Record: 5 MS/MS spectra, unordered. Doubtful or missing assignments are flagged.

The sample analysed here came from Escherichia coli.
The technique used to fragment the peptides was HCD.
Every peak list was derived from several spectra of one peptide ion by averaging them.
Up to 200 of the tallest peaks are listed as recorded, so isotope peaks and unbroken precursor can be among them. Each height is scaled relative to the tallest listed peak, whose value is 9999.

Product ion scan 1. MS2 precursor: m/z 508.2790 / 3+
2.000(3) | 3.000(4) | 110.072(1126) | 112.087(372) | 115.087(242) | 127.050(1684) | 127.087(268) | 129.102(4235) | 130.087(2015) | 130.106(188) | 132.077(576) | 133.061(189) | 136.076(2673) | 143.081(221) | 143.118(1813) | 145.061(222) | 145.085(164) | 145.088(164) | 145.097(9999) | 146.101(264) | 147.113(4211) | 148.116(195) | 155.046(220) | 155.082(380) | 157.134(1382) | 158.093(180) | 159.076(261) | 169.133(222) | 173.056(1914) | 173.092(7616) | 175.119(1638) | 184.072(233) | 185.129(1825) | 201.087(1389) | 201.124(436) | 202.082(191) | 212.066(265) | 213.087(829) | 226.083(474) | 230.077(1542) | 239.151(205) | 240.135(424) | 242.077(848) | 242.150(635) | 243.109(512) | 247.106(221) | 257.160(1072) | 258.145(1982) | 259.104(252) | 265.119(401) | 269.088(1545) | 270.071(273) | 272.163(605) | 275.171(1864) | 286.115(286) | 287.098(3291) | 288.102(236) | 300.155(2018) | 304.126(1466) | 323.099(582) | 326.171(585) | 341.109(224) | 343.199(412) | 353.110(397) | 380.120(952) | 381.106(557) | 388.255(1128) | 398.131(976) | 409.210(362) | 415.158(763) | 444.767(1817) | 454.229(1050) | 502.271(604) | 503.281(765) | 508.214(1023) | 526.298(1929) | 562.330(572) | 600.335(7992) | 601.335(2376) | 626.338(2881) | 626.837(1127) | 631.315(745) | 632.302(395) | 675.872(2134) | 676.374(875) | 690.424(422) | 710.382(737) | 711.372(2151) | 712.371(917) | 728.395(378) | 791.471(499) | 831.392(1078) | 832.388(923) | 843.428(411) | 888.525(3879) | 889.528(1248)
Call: TAVAEYPTKSRATK [99%]
Modifications: none | Calculated mass: 1521.8151 Da | Matched intensity: 49% | Organism: Escherichia coli
Peaks accounted for: 147.113 -> y1, 562.330 -> y5, 690.424 -> y6, 791.471 -> y7, 888.525 -> y8, 444.767 -> y8^2, 526.298 -> y9^2, 626.338 -> y11^2, 675.872 -> y12^2, 173.092 -> b2, 272.163 -> b3, 343.199 -> b4, 129.102 -> y1-H2O, 130.087 -> y1-NH3, 155.082 -> b2-H2O, 454.229 -> b5-H2O, 145.097 -> a2, 502.271 -> parent-H2O^3, 201.087 -> AE internal, 242.150 -> AVA internal, 300.155 -> VAE internal, 112.087 -> R-NH3 immonium, 136.076 -> Y immonium, 130.106 -> y1-H2O M+1, 146.101 -> a2 M+1, 148.116 -> y1 M+1, 626.837 -> y11^2 M+1, 676.374 -> y12^2 M+1, 889.528 -> y8 M+1

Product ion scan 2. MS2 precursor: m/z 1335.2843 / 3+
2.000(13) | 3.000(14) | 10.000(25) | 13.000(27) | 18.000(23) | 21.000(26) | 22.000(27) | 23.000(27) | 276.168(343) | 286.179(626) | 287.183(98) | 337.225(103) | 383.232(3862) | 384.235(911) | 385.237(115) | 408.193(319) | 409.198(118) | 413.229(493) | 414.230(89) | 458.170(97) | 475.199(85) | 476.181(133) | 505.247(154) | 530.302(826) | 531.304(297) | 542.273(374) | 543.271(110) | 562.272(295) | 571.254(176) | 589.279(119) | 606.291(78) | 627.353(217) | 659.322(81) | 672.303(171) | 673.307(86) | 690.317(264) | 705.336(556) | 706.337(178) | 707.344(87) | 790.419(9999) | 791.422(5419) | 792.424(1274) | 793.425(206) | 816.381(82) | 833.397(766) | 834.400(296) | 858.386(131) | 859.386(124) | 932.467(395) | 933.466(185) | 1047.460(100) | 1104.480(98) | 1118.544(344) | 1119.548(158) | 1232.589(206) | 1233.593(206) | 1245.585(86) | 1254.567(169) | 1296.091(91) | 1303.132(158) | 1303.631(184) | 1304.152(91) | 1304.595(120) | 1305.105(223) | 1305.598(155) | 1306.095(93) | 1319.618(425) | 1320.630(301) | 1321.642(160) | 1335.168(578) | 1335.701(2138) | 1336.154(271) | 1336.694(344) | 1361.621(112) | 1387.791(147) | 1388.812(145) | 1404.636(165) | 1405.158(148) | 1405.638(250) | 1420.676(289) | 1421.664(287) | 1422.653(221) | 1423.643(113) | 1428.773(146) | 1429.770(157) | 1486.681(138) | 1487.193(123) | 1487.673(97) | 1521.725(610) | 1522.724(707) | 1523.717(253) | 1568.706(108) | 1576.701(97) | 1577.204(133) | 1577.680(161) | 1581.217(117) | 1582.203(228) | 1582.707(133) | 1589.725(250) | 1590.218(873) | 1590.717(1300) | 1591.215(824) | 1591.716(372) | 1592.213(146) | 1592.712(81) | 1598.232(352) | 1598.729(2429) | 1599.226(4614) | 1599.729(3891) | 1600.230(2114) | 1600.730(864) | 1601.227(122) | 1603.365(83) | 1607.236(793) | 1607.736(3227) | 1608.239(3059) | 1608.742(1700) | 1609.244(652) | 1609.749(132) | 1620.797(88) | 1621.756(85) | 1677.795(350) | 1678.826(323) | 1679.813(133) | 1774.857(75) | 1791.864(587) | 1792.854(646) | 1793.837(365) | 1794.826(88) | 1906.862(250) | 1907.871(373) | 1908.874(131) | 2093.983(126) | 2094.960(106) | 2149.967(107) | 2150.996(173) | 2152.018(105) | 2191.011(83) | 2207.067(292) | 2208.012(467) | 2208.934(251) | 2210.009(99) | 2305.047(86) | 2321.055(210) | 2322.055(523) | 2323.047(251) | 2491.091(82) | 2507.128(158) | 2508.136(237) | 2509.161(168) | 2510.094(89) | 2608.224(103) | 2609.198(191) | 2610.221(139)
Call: TN(deam)RLYRQN(deam)YALTWN(deam)GGWDNGVTTSNWVQYEHTR [60%] or TN(deam)RLYRQN(deam)YALTWNGGWDN(deam)GVTTSNWVQYEHTR [30%]
Organism: Escherichia coli
Peaks accounted for (top candidate): 276.168 -> y2, 413.229 -> y3, 542.273 -> y4, 705.336 -> y5, 833.397 -> y6, 932.467 -> y7, 1118.544 -> y8, 1232.589 -> y9, 1319.618 -> y10, 1420.676 -> y11, 1521.725 -> y12, 1620.797 -> y13, 1677.795 -> y14, 1791.864 -> y15, 1906.862 -> y16, 2149.967 -> y18, 2322.055 -> y20, 1254.567 -> y21^2, 2609.198 -> y22, 1305.105 -> y22^2, 1361.621 -> y23^2, 606.291 -> b9^2, 816.381 -> y6-NH3, 408.193 -> y6-H2O^2, 1774.857 -> y15-NH3, 2305.047 -> y20-NH3, 2491.091 -> y21-NH3, 1245.585 -> y21-H2O^2, 1296.091 -> y22-H2O^2, 1233.593 -> b21-NH3^2, 286.179 -> ALT internal, 287.183 -> ALT internal M+1, 414.230 -> y3 M+1, 543.271 -> y4 M+1, 706.337 -> y5 M+1, 707.344 -> y5 M+2, 834.400 -> y6 M+1, 933.466 -> y7 M+1, 1119.548 -> y8 M+1, 1305.598 -> y22^2 M+1, 1306.095 -> y22^2 M+2, 1320.630 -> y10 M+1, 1321.642 -> y10 M+2, 1421.664 -> y11 M+1, 1422.653 -> y11 M+2, 1423.643 -> y11 M+3, 1522.724 -> y12 M+1, 1523.717 -> y12 M+2, 1678.826 -> y14 M+1, 1679.813 -> y14 M+2, 1792.854 -> y15 M+1, 1793.837 -> y15 M+2, 1794.826 -> y15 M+3, 1907.871 -> y16 M+1, 1908.874 -> y16 M+2, 2150.996 -> y18 M+1, 2152.018 -> y18 M+2, 2323.047 -> y20 M+1, 2610.221 -> y22 M+1

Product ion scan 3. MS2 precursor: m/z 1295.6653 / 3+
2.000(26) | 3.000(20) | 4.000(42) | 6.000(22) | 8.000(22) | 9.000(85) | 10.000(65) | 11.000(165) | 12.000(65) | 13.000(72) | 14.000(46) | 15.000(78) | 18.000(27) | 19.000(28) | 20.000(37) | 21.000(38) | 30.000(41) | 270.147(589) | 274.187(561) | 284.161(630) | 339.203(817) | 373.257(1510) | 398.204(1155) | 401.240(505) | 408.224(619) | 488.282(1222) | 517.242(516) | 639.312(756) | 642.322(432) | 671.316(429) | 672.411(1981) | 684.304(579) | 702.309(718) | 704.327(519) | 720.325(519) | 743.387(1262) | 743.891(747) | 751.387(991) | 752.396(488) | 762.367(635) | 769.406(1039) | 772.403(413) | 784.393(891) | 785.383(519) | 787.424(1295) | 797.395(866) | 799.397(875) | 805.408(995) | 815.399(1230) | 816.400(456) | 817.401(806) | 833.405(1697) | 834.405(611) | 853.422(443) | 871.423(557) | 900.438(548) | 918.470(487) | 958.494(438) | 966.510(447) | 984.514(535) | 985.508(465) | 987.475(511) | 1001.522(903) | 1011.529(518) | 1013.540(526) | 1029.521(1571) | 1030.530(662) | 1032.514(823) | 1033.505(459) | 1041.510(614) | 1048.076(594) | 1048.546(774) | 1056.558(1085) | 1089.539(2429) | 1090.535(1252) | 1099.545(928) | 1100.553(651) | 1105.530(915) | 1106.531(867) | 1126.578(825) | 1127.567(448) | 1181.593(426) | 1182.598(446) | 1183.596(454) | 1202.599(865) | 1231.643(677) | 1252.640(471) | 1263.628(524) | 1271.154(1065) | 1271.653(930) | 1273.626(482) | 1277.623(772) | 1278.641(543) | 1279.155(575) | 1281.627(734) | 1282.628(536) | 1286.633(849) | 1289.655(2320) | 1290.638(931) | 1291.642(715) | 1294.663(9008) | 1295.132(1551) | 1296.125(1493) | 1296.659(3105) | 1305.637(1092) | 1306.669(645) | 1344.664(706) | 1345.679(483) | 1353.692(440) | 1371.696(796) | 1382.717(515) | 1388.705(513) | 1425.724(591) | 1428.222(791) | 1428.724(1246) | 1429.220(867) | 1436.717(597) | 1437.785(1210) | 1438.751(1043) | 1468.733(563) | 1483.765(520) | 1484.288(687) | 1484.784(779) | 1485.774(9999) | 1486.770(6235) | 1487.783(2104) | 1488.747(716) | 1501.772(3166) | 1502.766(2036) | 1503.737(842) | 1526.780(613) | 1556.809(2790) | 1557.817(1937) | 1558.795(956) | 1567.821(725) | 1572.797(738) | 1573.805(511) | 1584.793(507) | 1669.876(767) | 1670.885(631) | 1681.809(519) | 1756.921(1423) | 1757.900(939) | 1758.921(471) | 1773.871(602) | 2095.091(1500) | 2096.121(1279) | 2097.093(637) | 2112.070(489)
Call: STVLM(ox)DGIPVPFAPYGQPQ(deam)LSLAPVSLGNMDAIDVVR [55%] or STVLM(ox)DGIPVPFAPYGQ(deam)PQLSLAPVSLGNMDAIDVVR [40%]
Organism: Escherichia coli
Peaks accounted for (top candidate): 274.187 -> y2, 373.257 -> y3, 488.282 -> y4, 672.411 -> y6, 787.424 -> y7, 918.470 -> y8, 1032.514 -> y9, 1089.539 -> y10, 1202.599 -> y11, 1289.655 -> y12, 1388.705 -> y13, 1485.774 -> y14, 743.387 -> y14^2, 1556.809 -> y15, 1669.876 -> y16, 1756.921 -> y17, 2096.121 -> y20, 1048.546 -> y20^2, 1271.154 -> y24^2, 1306.669 -> y25^2, 1526.780 -> y29^2, 401.240 -> b4, 720.325 -> b7, 833.405 -> b8, 1029.521 -> b10, 1126.578 -> b11, 1273.626 -> b12, 1344.664 -> b13, 769.406 -> y7-H2O, 900.438 -> y8-H2O, 1371.696 -> y13-NH3, 1468.733 -> y14-NH3, 270.147 -> b3-H2O, 702.309 -> b7-H2O, 815.399 -> b8-H2O, 1011.529 -> b10-H2O, 2112.070 -> b20-NH3, 805.408 -> a8, 1001.522 -> a10, 284.161 -> PVS internal, 743.891 -> y14^2 M+1, 816.400 -> b8-H2O M+1, 834.405 -> b8 M+1, 1030.530 -> b10 M+1, 1033.505 -> y9 M+1, 1090.535 -> y10 M+1, 1127.567 -> b11 M+1, 1271.653 -> y24^2 M+1, 1290.638 -> y12 M+1, 1291.642 -> y12 M+2, 1345.679 -> b13 M+1, 1486.770 -> y14 M+1, 1487.783 -> y14 M+2, 1557.817 -> y15 M+1, 1558.795 -> y15 M+2, 1670.885 -> y16 M+1, 1757.900 -> y17 M+1, 1758.921 -> y17 M+2, 2097.093 -> y20 M+1

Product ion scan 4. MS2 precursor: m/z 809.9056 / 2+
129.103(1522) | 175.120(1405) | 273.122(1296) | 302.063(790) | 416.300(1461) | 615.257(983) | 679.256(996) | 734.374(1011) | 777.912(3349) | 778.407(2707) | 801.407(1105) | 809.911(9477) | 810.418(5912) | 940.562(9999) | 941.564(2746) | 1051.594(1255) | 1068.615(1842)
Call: TGNMM(ox)QPQLADKIR [55%] or TGNM(ox)MQPQLADKIR [30%]
Organism: Escherichia coli
Peaks accounted for (top candidate): 175.120 -> y1, 416.300 -> y3, 940.562 -> y8, 1068.615 -> y9, 273.122 -> b3, 679.256 -> b6, 1051.594 -> y9-NH3, 615.257 -> b6-CH4SO, 777.912 -> parent-CH4SO^2, 801.407 -> parent-NH3^2, 809.911 -> parent^2, 778.407 -> parent-CH4SO^2 M+1, 810.418 -> parent^2 M+1, 941.564 -> y8 M+1

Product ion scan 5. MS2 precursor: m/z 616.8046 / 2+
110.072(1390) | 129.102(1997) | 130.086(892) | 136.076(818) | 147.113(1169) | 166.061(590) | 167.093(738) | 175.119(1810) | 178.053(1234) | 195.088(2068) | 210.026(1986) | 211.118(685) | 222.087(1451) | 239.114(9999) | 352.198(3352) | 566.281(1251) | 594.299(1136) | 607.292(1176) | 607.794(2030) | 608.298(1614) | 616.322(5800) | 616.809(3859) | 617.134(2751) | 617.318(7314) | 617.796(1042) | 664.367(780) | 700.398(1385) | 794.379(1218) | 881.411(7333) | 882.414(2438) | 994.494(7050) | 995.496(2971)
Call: THISAEGQAYR [99%]
Modifications: none | Calculated mass: 1231.5945 Da | Matched intensity: 60%
Peaks accounted for: 175.119 -> y1, 594.299 -> y5, 794.379 -> y7, 881.411 -> y8, 994.494 -> y9, 566.281 -> y10^2, 239.114 -> b2, 352.198 -> b3, 211.118 -> a2, 607.794 -> parent-H2O^2, 616.809 -> parent^2, 110.072 -> H immonium, 136.076 -> Y immonium, 608.298 -> parent-H2O^2 M+1, 882.414 -> y8 M+1, 995.496 -> y9 M+1